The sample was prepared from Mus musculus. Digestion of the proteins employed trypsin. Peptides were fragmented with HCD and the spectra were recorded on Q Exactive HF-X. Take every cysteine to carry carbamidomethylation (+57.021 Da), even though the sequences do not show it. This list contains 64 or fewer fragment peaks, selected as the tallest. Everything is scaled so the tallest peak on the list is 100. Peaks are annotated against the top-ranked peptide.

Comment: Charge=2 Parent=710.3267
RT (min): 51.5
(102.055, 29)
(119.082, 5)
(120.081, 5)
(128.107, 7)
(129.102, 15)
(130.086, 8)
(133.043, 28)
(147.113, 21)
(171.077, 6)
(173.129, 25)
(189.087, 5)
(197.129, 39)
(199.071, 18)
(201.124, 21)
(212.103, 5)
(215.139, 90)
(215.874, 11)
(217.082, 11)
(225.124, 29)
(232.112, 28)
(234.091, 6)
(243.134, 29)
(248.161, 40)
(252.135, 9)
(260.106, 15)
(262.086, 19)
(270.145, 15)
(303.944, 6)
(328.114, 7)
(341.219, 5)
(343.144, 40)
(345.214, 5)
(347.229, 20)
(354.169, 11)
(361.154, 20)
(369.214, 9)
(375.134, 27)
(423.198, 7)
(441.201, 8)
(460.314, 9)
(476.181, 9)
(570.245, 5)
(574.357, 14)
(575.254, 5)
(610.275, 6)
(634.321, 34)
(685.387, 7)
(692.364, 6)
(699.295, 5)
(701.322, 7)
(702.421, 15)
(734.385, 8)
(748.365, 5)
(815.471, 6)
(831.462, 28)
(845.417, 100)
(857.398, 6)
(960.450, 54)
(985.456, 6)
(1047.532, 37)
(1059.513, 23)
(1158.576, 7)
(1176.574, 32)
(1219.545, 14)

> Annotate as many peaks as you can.
- y(1) +K, 147.113
- y(5), 634.321
- y(6) +N, 748.365
- y(7) +P, 845.417
- y(8) +D, 960.450
- y(9) +V, 1059.513
- y(10) +C, 1219.545
- y(10)²⁺, 610.275
- b(2) +VT, 201.124
- b(3) +C, 361.154
- b(5) +VD, 575.254
- y(1)-H2O, 129.102
- y(1)-NH3, 130.086
- b(3)-H2O, 343.144
- a(2), 173.129
- precursor-H2O²⁺, 701.322
- int CVD, 375.134
- int PNPN, 423.198
- int TCVD, 476.181
- Imm-E, 102.055
- Imm-F, 120.081
- Imm-C(cam), 133.043

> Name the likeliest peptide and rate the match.
- VTCVDPNPNFEK (confidence 90%)
Likely also present: EIESEEQNLVTK, charge 2, m/z 709.85; its peaks: b(2) 243.134, y(2) 248.161, y(3) 347.229, y(4) 460.314, y(5) 574.357, y(6) 702.421, y(7) 831.462, y(9) 1047.532, y(10) 1176.574